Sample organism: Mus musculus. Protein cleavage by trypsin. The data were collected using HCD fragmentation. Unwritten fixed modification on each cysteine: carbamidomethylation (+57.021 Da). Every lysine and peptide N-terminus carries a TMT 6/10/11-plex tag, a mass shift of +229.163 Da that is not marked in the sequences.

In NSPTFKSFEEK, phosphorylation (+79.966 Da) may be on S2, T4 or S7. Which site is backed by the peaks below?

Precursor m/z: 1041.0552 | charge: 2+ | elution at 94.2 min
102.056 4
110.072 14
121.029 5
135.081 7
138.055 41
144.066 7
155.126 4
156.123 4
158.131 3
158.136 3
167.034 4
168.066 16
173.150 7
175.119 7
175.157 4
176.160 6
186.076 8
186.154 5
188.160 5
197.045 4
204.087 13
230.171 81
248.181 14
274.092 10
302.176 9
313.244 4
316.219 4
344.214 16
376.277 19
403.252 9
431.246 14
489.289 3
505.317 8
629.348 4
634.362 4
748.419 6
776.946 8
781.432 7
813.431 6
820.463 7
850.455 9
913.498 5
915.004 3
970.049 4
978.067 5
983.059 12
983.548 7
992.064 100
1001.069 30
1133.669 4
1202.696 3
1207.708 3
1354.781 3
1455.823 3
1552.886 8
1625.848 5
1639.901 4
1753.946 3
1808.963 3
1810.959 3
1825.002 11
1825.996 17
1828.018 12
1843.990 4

NSPTFKS(+79.97)FEEK, modified at S7. A fit to b4+ at 629.348 and b6+ at 1133.669 is obtained with S7 and not with T4. What is seen for b2+ at 431.246, b4+ at 629.348 and b6+ at 1133.669 fits S7 and does not fit S2.

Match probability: 0.99
Fragment annotation:
m/z 376.277: y1+
m/z 505.317: y2+
m/z 634.362: y3+
m/z 781.432: y4+
m/z 344.214: b1+
m/z 431.246: b2+
m/z 629.348: b4+
m/z 1133.669: b6+
m/z 850.455: y5-H3PO4+
m/z 1207.708: y6-H3PO4+
m/z 1354.781: y7-H3PO4+
m/z 1455.823: y8-H3PO4+
m/z 1552.886: y9-H3PO4+
m/z 776.946: y9-H3PO4++
m/z 1639.901: y10-H3PO4+
m/z 820.463: y10-H3PO4++
m/z 1202.696: b7-H3PO4+
m/z 316.219: a1+
m/z 403.252: a2+
m/z 992.064: parent-H3PO4++
m/z 102.056: immonium E
m/z 230.171: tag ion